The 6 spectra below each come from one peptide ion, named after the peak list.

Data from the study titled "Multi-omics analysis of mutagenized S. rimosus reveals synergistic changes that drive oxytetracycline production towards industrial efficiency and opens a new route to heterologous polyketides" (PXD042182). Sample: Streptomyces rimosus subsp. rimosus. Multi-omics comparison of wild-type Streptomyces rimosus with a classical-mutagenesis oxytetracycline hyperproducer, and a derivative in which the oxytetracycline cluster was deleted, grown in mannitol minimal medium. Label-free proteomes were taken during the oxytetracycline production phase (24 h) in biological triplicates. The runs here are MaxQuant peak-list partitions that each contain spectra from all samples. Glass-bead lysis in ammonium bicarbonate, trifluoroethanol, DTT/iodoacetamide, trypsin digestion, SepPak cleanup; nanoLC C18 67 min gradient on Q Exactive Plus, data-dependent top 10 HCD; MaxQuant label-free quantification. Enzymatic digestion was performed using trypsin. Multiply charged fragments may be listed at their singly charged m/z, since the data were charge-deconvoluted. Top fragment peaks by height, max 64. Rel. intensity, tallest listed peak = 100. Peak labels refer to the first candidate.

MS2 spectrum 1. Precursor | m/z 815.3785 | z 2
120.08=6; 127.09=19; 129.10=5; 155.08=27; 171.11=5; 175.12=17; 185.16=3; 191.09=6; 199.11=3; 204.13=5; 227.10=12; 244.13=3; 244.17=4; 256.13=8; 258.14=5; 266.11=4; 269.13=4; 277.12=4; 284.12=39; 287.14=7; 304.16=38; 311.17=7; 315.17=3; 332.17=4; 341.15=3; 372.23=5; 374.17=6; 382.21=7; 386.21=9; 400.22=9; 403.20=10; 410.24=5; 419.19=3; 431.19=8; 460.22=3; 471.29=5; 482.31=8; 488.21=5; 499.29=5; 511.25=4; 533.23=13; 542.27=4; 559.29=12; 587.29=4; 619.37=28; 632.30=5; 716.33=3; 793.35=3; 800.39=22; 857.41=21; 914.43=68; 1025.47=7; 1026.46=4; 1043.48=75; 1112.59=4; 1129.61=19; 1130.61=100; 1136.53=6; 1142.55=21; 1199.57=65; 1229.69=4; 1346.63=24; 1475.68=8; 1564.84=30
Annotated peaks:
y1 175.12
y2 304.16
y3 419.19
y4 533.23
y5 632.30
y7 800.39
y8 857.41
y9 914.43
y10 1043.48
y11 1142.55
y12 1199.57
y13 1346.63
y14 1475.68
b2 155.08
b3 284.12
b4 431.19
b5 488.21
b6 587.29
b7 716.33
y2-NH3 287.14
y10-H2O 1025.47
y10-NH3 1026.46
b3-H2O 266.11
a2 127.09
a3 256.13
a4 403.20
a5 460.22
a6 559.29
AV internal 171.11
PE-CO internal 199.11
PE internal 227.10
EF internal 277.12
EGGP internal 341.15
PEF internal 374.17
PAVN internal 382.21
immonium F 120.08
Interpretation: GPEFGVEGGPAVNDER (almost certain)
Monoisotopic mass: 1628.7431 Da | Cleavages seen: 13 of 15 | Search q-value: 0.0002 | Source protein: Alanine--tRNA ligase (alaS2, A0ABY3ZA84) | Species: Streptomyces rimosus | Order not shown by the fragments: G1-P2, P10-A11

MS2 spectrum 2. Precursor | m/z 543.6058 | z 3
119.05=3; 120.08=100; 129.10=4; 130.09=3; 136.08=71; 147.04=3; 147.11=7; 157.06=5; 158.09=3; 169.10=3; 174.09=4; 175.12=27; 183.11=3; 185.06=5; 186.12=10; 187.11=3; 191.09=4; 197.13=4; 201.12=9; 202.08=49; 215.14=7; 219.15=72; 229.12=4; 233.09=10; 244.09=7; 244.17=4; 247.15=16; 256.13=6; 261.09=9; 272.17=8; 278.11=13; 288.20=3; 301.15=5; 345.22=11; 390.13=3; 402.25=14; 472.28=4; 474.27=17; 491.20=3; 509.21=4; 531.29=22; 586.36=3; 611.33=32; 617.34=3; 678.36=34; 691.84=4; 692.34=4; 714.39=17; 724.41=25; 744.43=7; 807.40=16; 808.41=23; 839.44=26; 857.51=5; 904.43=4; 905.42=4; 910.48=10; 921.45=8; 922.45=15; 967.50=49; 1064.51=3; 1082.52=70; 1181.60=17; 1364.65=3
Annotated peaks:
y1 175.12
y3 345.22
y4 474.27
y5 611.33
y6 724.41
y7 839.44
y8 910.48
y9 967.50
y10 1082.52
y11 1181.60
y13++ 691.84
b2 247.15
y1-NH3 158.09
y10-H2O 1064.51
y13-H2O 1364.65
a2 219.15
VS-H2O internal 169.10
SN-CO internal 174.09
VS internal 187.11
DL-CO internal 201.12
SN internal 202.08
DL internal 229.12
DGA internal 244.09
VSN internal 301.15
immonium F 120.08
Interpretation: FVSNVDGADLHEAVR (almost certain)
Monoisotopic mass: 1627.7954 Da | Cleavages seen: 11 of 14 | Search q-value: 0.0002 | Source protein: Glucose-6-phosphate isomerase (pgi, A0ABY3Z9F7) | Species: Streptomyces rimosus | Order not shown by the fragments: F1-V2, S3-N4, A13-V14

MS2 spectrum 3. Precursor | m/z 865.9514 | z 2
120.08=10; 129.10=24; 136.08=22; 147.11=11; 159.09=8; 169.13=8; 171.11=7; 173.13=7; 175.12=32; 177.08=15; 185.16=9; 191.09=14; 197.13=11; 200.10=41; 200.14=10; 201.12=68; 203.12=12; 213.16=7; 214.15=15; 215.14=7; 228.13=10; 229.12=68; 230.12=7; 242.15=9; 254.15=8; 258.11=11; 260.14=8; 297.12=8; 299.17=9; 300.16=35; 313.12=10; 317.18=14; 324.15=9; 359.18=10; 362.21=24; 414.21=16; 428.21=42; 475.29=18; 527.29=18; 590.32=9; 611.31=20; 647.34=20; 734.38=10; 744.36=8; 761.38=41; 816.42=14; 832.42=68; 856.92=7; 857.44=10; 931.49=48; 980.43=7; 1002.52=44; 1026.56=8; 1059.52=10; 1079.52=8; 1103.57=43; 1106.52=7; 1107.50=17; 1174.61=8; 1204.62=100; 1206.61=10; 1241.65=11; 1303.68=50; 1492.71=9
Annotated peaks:
y1 147.11
y3 362.21
y4 475.29
y5 590.32
y6 647.34
y7 761.38
y8 832.42
y9 931.49
y10 1002.52
y11 1103.57
y12 1204.62
y13 1303.68
b2 229.12
b3 300.16
b4 428.21
b5 527.29
y1-H2O 129.10
y7-NH3 744.36
b6-NH3 611.31
a2 201.12
precursor-NH3++ 857.44
AV internal 171.11
AQ internal 200.10
QV-CO internal 200.14
QV internal 228.13
AVA internal 242.15
AQV internal 299.17
Interpretation: DIAQVTTAVANGDLSQK (almost certain)
Monoisotopic mass: 1729.8846 Da | Cleavages seen: 14 of 16 | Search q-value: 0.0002 | Source protein: histidine kinase (rcsC, A0ABY3YXY5) | Species: Streptomyces rimosus | Order not shown by the fragments: D1-I2, S15-Q16

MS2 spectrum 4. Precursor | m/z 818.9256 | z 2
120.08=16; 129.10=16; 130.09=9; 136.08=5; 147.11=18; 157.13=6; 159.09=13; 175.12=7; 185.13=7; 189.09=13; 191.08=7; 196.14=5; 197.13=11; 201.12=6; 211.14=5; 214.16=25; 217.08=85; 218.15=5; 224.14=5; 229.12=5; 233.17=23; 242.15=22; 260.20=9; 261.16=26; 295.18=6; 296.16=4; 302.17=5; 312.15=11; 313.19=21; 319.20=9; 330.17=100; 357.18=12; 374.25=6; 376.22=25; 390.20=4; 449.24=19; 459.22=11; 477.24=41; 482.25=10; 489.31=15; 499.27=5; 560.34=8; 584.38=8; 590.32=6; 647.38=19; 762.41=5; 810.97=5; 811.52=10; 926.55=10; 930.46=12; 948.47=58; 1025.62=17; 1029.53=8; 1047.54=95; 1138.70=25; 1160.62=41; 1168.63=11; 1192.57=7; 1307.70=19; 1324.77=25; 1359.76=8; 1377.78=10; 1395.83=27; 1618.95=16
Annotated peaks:
y1 147.11
y2 218.15
y3 319.20
y4 376.22
y5 489.31
y6 560.34
y7 647.38
y8 762.41
y10 948.47
y11 1047.54
y12 1160.62
y13 1307.70
b2 217.08
b3 330.17
b4 477.24
b5 590.32
y1-H2O 129.10
y1-NH3 130.09
y2-NH3 201.12
y10-H2O 930.46
y11-H2O 1029.53
b3-H2O 312.15
b4-H2O 459.22
a2 189.09
a3 302.17
a4 449.24
AL-CO internal 157.13
AL internal 185.13
VE internal 229.12
LF-CO internal 233.17
ALG internal 242.15
LF internal 261.16
LFI internal 374.25
ELF internal 390.20
immonium F 120.08
Interpretation: SELFIVEGDSALGTAK (almost certain)
Monoisotopic mass: 1635.8356 Da | Cleavages seen: 13 of 15 | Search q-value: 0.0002 | Source protein: DNA topoisomerase (ATP-hydrolyzing) (gyrB2, A0ABY3YWQ7) | Species: Streptomyces rimosus | Order not shown by the fragments: S1-E2, E7-G8

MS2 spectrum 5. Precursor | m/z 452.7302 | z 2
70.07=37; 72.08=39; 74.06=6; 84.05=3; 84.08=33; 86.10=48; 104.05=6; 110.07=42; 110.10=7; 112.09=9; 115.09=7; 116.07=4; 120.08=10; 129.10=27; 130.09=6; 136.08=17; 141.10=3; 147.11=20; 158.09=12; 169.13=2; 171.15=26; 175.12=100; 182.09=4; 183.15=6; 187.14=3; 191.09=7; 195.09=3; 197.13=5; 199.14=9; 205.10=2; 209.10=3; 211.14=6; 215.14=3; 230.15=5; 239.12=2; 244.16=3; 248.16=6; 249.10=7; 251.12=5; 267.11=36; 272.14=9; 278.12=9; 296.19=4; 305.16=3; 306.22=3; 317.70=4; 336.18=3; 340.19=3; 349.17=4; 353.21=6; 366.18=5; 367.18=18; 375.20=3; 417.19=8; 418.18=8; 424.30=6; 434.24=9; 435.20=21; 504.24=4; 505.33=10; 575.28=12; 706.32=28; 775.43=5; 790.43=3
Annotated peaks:
y1 175.12
y3 375.20
y4 504.24
y5 575.28
y6 706.32
b2 199.14
y1-NH3 158.09
a2 171.15
immonium V 72.08
immonium E-H2O 84.05
immonium M 104.05
immonium R-NH3 112.09
Interpretation: VVMAEAER (almost certain)
Monoisotopic mass: 903.4484 Da | Cleavages seen: 5 of 7 | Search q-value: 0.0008 | Source protein: Acetyltransferase (SRIMR7_34695, A0ABY3ZC00) | Species: Streptomyces rimosus | Order not shown by the fragments: A6-E7

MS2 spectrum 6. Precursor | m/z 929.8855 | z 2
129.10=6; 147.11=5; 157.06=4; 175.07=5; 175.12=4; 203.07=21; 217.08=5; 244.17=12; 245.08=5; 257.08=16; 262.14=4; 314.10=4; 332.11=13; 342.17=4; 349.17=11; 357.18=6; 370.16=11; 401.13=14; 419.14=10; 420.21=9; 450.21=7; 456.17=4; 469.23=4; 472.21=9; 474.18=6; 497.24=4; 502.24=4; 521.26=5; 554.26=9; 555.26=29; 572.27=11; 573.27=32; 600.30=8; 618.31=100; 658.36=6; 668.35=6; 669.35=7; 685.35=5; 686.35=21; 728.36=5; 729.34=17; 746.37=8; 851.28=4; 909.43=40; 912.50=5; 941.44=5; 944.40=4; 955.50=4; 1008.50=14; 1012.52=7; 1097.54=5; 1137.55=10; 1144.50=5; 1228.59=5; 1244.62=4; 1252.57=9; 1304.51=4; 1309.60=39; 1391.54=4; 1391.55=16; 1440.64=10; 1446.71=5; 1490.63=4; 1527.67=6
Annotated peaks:
y1 147.11
y2 262.14
y3 349.17
y4 420.21
y5 521.26
y6 618.31
y7 746.37
y8 909.43
y9 1008.50
y10 1137.55
y11 1252.57
y12 1309.60
y13 1440.64
y14 1527.67
b2 203.07
b3 332.11
b4 419.14
b8 851.28
y1-H2O 129.10
y6-H2O 600.30
y7-H2O 728.36
y7-NH3 729.34
b3-H2O 314.10
b4-H2O 401.13
a2 175.07
ES internal 217.08
DE internal 245.08
PTAS internal 357.18
PTASD internal 472.21
Interpretation: SDESMGDEVYQPTASDK (almost certain)
Monoisotopic mass: 1857.7575 Da | Cleavages seen: 15 of 16 | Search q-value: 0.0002 | Source protein: DUF5709 domain-containing protein (SRIMR7_36685, A0ABY3ZE97) | Species: Streptomyces rimosus | Order not shown by the fragments: S1-D2